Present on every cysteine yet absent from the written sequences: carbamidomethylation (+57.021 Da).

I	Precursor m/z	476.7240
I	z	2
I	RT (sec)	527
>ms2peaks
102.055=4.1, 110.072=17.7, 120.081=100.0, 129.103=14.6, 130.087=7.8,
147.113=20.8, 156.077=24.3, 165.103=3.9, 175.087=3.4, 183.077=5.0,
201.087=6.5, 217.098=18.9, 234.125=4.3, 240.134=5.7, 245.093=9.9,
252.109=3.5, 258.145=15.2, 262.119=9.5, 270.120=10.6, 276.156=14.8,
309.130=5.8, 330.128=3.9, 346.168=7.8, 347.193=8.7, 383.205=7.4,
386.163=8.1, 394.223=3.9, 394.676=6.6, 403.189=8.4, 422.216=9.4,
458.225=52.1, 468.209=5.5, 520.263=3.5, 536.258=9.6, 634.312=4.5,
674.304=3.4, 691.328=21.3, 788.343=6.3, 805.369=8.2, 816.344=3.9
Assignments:
- 156.08: y1
- 270.12: y2
- 383.21: y3
- 520.26: y4
- 634.31: y6
- 691.33: y7
- 346.17: y7²⁺
- 805.37: y8
- 403.19: y8²⁺
- 262.12: b2
- 252.11: y2-H2O
- 674.30: y7-NH3
- 788.34: y8-NH3
- 394.68: y8-NH3²⁺
- 245.09: b2-NH3
- 234.13: a2
- 468.21: precursor-NH3²⁺
- 309.13: int(GGGH)
- 422.22: int(GHIN)
- 110.07: immonium H
- 120.08: immonium F
Potential peptides:
1) FNGGGHINH (99%)
Elemental formula: C41H57N15O12
Monoisotopic mass: 951.4311 Da
Precursor mass error: +2.4 ppm
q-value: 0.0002
Protein: Superoxide dismutase [Mn], mitochondrial (SOD2, P04179)
Protein positions: 90-98
Neutral mass: 951.433 Da

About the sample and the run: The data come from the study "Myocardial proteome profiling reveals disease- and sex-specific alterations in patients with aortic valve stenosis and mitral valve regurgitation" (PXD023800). Organism of origin: Homo sapiens. Sample conditions: run type: pooled QC; method: Q Exactive HF-X, label-free data-dependent acquisition, unfractionated. Cleaved with trypsin. Ion dissociation was performed by HCD.